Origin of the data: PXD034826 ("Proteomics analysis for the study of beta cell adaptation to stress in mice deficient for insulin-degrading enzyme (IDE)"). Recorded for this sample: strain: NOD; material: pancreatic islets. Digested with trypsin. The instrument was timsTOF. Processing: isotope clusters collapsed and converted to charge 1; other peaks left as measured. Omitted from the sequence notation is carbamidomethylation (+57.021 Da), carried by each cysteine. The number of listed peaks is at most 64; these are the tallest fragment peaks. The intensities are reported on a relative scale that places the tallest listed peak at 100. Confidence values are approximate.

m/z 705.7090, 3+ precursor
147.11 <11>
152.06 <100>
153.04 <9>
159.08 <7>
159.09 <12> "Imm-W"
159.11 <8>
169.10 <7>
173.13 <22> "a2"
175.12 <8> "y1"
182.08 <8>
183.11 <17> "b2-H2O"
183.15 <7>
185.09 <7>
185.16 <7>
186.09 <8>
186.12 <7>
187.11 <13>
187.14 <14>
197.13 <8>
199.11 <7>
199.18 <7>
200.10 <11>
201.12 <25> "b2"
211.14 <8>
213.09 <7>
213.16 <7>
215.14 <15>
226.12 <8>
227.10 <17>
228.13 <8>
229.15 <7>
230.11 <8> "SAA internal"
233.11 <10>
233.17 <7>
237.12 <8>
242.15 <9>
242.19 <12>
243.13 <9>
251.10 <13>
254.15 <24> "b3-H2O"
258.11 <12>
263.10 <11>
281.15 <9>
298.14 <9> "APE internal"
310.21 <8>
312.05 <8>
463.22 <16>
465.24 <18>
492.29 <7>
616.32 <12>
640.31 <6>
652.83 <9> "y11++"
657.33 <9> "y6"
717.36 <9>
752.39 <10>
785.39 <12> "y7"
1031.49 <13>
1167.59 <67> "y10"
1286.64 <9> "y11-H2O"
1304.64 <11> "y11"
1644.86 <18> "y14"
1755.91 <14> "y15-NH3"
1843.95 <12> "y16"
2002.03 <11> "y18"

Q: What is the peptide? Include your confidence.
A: {"LSAAQVLQHPWVQGQAPER": "almost certain"}

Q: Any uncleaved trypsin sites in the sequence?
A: Zero.